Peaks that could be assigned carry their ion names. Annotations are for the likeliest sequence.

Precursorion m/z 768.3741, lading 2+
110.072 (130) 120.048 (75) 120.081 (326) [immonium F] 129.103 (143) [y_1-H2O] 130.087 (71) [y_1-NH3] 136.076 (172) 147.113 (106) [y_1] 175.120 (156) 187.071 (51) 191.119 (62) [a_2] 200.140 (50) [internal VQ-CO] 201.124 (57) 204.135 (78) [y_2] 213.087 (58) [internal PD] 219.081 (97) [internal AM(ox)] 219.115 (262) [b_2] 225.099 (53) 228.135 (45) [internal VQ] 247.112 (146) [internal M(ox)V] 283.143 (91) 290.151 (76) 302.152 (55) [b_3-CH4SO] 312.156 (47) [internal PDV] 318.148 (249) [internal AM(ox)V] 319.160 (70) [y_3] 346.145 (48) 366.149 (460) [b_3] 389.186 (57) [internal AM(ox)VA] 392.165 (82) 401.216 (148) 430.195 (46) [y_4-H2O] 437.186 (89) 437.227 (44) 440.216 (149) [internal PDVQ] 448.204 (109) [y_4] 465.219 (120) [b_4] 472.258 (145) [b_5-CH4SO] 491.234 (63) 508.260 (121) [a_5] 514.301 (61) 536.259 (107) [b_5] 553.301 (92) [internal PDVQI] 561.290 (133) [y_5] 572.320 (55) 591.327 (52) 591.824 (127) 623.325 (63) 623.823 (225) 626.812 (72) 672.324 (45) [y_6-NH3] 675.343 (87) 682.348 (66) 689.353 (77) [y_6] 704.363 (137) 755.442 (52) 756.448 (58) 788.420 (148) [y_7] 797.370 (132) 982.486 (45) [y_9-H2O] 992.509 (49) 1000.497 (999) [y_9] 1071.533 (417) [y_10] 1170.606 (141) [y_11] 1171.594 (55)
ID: FAM(ox)VAPDVQIEDGK
Assignment confidence: confident
Mods: oxidation on M3 | Molecular formula: C67H106N16O23S | Theoretical neutral mass: 1534.7337 Da | Bond coverage: 11 of 13 | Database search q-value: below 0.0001 | Protein match: SUMO-activating enzyme subunit 2 (UBA2, Q9UBT2) | Neutral mass: 1534.734 Da

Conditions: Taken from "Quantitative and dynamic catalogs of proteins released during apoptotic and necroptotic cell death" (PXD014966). Species sampled: Homo sapiens. Urea denaturation and sonication, DTT reduction, iodoacetamide alkylation, LysC/trypsin overnight digestion, C18 StageTip cleanup; label-free LC-MS/MS on Orbitrap instruments. The sample: time: 3 h; method: label-free. Digestion of the proteins employed trypsin. How were the ions fragmented? By HCD.